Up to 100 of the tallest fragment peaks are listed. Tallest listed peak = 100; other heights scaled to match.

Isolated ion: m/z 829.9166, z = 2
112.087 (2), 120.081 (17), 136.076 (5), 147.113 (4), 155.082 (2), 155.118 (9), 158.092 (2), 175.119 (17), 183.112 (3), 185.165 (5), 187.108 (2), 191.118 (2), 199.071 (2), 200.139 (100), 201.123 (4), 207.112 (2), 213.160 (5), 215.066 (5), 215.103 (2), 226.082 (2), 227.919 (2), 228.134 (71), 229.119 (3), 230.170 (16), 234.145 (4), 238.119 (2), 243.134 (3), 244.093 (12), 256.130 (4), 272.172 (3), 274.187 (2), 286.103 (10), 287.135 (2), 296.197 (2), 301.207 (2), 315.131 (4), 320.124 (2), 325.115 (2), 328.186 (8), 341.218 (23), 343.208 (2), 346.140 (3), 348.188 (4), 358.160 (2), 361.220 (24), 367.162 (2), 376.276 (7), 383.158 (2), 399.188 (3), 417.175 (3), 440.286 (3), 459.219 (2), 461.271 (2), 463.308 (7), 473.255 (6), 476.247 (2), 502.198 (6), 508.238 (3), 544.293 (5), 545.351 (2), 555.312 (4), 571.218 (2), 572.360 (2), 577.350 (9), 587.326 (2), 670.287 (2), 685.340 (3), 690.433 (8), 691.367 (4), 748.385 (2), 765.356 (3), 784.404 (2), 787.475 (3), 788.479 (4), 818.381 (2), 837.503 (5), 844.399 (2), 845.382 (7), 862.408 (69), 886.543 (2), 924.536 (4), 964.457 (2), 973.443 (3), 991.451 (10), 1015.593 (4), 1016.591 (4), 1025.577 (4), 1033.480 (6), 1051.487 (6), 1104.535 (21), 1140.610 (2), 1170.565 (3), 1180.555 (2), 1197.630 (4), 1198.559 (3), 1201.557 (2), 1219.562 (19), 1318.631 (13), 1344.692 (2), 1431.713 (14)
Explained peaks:
  120.081 immonium F
  226.082 b3-H2O
  230.170 whole tag
  244.093 b3
  287.135 a4
  315.131 b4
  376.276 y1
  463.308 y2
  577.350 y3
  690.433 y4
  837.503 y5
  924.536 y6
  1025.577 y7
  1140.610 y8
  1197.630 y9
  1344.692 y10
Ranked matches:
* AGDAFGDTSFLNSK(+229.16) [0.90]
Elemental formula: C70[13C]4H112N17[15N]O25; Share of listed intensity explained: 15%; Bond coverage: 11 of 13; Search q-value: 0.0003; Observed mass: 1657.819 Da; Order not fixed by the main ion series: A1-D3

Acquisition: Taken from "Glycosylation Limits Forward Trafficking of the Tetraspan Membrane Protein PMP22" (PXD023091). The material is from Homo sapiens. Experimental condition: strain: HEK293; material: cell lysate; treatment: anti-myc co-immunoprecipitation (PMP22 bait); extract: anti-myc immunoprecipitate; method: TMT 6-plex, MudPIT LC-MS/MS. Protease for the digest: trypsin. Fragmentation technique: HCD.